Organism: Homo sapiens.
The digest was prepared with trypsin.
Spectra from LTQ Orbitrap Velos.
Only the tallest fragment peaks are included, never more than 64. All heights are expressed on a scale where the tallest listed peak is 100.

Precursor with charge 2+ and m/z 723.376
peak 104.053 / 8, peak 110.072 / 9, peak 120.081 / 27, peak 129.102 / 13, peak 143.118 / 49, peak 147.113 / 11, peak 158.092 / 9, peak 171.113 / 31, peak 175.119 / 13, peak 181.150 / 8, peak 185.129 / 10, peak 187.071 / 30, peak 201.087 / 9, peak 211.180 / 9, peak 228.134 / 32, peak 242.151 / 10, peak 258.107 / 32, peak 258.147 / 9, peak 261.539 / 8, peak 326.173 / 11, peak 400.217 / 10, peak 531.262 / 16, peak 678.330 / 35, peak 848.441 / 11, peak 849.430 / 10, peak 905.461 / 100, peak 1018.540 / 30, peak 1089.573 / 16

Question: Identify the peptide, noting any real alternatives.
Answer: GLGEALGGLFGGGGQR
ID confidence: confident

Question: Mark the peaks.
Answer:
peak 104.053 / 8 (?), peak 110.072 / 9 (?), peak 120.081 / 27 (F immonium), peak 129.102 / 13 (?), peak 143.118 / 49 (a2), peak 147.113 / 11 (?), peak 158.092 / 9 (y1-NH3), peak 171.113 / 31 (b2), peak 175.119 / 13 (y1), peak 181.150 / 8 (?), peak 185.129 / 10 (internal AL), peak 187.071 / 30 (internal GE), peak 201.087 / 9 (internal EA), peak 211.180 / 9 (?), peak 228.134 / 32 (b3), peak 242.151 / 10 (internal ALG), peak 258.107 / 32 (internal GEA), peak 258.147 / 9 (?), peak 261.539 / 8 (?), peak 326.173 / 11 (?), peak 400.217 / 10 (?), peak 531.262 / 16 (y6), peak 678.330 / 35 (y7), peak 848.441 / 11 (y9), peak 849.430 / 10 (?), peak 905.461 / 100 (y10), peak 1018.540 / 30 (y11), peak 1089.573 / 16 (y12)

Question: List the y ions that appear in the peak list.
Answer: y1, y6, y7, y9, y10, y11 and y12.

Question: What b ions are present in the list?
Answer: b2 and b3.

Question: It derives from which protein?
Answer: Calpain small subunit 2 (CAPNS2, Q96L46), residues 14 to 29.

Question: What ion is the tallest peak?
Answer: The peak at m/z 905.461 is the ion y10, which here means the last 10 residues (GGLFGGGGQR), charge 1+.